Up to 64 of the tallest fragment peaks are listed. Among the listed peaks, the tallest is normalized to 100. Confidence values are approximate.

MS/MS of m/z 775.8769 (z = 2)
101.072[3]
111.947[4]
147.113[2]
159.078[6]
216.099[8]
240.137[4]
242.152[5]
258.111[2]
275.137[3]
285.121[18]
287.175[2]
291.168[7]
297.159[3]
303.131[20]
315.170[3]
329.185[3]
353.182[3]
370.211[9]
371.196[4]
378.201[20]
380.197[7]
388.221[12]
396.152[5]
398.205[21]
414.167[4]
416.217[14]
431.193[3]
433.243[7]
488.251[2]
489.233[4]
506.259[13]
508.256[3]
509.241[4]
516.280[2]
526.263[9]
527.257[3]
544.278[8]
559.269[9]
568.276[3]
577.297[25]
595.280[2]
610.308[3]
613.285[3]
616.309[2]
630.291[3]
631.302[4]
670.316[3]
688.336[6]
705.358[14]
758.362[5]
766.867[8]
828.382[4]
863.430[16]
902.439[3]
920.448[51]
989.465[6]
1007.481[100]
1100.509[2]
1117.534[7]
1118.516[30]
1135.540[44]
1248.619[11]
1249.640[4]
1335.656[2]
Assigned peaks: immonium Q at 101.072 | y1 at 147.113 | b2 at 159.078 | b3 at 216.099 | internal LQ at 242.152 | a4 at 275.137 | b4-H2O at 285.121 | y3 at 291.168 | b4 at 303.131 | internal GGSL at 315.170 | internal SLQ at 329.185 | y4 at 378.201 | a5 at 388.221 | b5-H2O at 398.205 | b5 at 416.217 | y5-H2O at 488.251 | y5-NH3 at 489.233 | y5 at 506.259 | a6 at 516.280 | b6-H2O at 526.263 | b6 at 544.278 | y12-H2O 2+ at 559.269 | y12 2+ at 568.276 | y6 at 577.297 | y13-NH3 2+ at 616.309 | b7 at 631.302 | b8-H2O at 670.316 | b8 at 688.336 | y7 at 705.358 | parent-H2O 2+ at 766.867 | b10-H2O at 828.382 | y9 at 863.430 | y10-H2O at 902.439 | y10 at 920.448 | y11-H2O at 989.465 | y11 at 1007.481 | y12-H2O at 1117.534 | y12-NH3 at 1118.516 | y12 at 1135.540 | y13 at 1248.619 | y14 at 1335.656
ID: TGGSLQSGSAQAQSGSK, very strong, 99%
PTMs: none; Precursor error: +3.9 ppm; Matched intensity: 86%; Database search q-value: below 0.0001; Species: Acididesulfobacillus acetoxydans; Observed mass: 1549.739 Da; Residues the ladder does not order: T1-G2, S9-A10, G15-S16

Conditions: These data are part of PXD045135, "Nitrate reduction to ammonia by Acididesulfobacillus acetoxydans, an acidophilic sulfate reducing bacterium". The sample was taken from Acididesulfobacillus acetoxydans. Recorded for this sample: strain: DSM 29876; material: cells; medium: anoxic basal medium with glycerol and yeast extract; time: mid-exponential phase; treatment: sulfate as electron acceptor (20 mM sulfate). The peptides come from proteins digested with trypsin. Spectra were recorded on Orbitrap Exploris 480 using HCD fragmentation.